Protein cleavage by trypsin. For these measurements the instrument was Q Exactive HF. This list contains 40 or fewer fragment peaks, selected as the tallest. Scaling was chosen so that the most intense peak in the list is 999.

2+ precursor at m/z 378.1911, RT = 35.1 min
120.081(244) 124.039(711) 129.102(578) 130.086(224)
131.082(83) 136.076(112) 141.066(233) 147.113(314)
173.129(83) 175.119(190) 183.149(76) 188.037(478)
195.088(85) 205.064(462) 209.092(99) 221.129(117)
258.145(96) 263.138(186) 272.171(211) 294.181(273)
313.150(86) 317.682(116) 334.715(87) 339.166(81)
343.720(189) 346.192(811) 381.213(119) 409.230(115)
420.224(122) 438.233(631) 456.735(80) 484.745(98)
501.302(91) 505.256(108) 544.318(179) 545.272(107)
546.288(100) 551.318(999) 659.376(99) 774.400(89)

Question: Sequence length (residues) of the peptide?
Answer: It contains 7 residues.

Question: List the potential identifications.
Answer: GM(ox)LGSFK - 99%

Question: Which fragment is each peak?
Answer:
120.08: imm. F
129.10: y1-H2O
130.09: y1-NH3
141.07: b2-CH4SO
147.11: y1
205.06: b2
258.15: int(LGS)
294.18: y2
346.19: prec-CH4SO^2
381.21: y3
420.22: y4-H2O
438.23: y4
545.27: b6-CH4SO
551.32: y5

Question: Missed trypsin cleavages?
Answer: Zero.

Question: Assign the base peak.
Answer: mz=551.318; ion=y5; description=the last 5 residues (LGSFK), charge 1+

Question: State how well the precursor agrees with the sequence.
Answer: Theoretical m/z = 378.1915, thus error = -0.9 ppm.